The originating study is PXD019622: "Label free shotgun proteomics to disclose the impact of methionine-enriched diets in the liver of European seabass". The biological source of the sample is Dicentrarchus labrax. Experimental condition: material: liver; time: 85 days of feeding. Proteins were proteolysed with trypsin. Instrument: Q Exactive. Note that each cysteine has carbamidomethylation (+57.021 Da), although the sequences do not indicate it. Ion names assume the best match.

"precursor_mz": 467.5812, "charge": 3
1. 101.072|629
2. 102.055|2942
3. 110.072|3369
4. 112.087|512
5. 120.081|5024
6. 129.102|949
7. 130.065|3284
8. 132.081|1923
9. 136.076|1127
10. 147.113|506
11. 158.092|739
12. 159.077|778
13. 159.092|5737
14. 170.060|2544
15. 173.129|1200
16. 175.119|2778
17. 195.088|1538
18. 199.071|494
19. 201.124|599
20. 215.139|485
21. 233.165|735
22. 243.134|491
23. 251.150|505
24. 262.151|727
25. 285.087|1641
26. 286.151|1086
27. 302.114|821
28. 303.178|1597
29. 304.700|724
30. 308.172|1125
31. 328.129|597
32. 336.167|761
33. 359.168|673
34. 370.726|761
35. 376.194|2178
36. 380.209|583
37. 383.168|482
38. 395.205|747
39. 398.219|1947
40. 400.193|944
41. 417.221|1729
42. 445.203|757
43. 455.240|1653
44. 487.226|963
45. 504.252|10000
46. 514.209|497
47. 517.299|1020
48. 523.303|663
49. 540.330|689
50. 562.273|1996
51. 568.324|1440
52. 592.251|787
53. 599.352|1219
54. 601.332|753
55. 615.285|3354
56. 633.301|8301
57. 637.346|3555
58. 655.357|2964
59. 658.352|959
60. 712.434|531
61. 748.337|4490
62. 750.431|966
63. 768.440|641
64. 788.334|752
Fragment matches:
101.072: immonium Q
102.055: immonium E
110.072: immonium H
112.087: immonium R-NH3
120.081: immonium F
158.092: y1-NH3
173.129: int. LS-CO
175.119: y1
195.088: int. HG
201.124: int. LS
215.139: int. LE-CO
233.165: a2
243.134: int. LE
251.150: int. LH
286.151: y2-NH3
303.178: y2
308.172: int. LHG
380.209: b3-H2O
395.205: int. HGLS
398.219: b3
400.193: y3-NH3
417.221: y3
455.240: b4
487.226: y4-NH3
504.252: y4
540.330: a5
562.273: y10-NH3^2
568.324: b5
615.285: y5-H2O
633.301: y5
637.346: b6-H2O
655.357: b6
750.431: b7-H2O
768.440: b7
Assignment: FLHGLSLESNQR
Assignment confidence: very high, 99%
Chemical formula: C61H97N19O19
Theoretical neutral mass: 1399.7208 Da
Share of listed intensity explained: 63%
Cleavages seen: 9 of 11
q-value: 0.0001